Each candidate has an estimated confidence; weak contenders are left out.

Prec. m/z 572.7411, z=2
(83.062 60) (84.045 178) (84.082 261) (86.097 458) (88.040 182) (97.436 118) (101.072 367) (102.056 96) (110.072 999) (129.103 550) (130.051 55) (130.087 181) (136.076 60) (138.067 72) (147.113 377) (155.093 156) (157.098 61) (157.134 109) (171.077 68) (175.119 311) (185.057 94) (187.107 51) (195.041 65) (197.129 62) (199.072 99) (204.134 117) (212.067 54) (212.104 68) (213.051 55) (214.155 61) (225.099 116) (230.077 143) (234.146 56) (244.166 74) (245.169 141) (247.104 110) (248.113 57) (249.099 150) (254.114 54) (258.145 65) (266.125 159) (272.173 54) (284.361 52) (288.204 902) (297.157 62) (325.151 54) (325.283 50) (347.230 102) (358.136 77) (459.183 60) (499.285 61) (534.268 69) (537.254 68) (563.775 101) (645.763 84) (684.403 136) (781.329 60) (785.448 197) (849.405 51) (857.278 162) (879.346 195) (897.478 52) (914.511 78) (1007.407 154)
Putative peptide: HQDDDMDIR (99%)
PTMs: none | Calculated mass: 1143.4615 Da | Intensity explained: 47% | Backbone bonds with an ion: 6 of 8 | Residues the ladder does not order: M6-D7
Interpreted peaks: 175.119 y1 +R; 288.204 y2 +I; 534.268 y4 +MD; 325.151 y5++ +D; 879.346 y7 +DD; 1007.407 y8 +Q; 266.125 b2 +HQ; 857.278 b7; 248.113 b2-H2O; 249.099 b2-NH3; 84.045 imm(Q-NH3); 86.097 imm(L/I); 88.040 imm(D); 101.072 imm(Q); 110.072 imm(H)

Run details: Derived from Mus musculus. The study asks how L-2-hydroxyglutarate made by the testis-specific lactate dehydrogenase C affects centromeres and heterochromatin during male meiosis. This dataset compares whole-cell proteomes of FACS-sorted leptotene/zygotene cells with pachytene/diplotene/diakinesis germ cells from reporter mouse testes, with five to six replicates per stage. Protein cleavage by trypsin. For these measurements the instrument was Q Exactive Plus and fragmentation was done by HCD.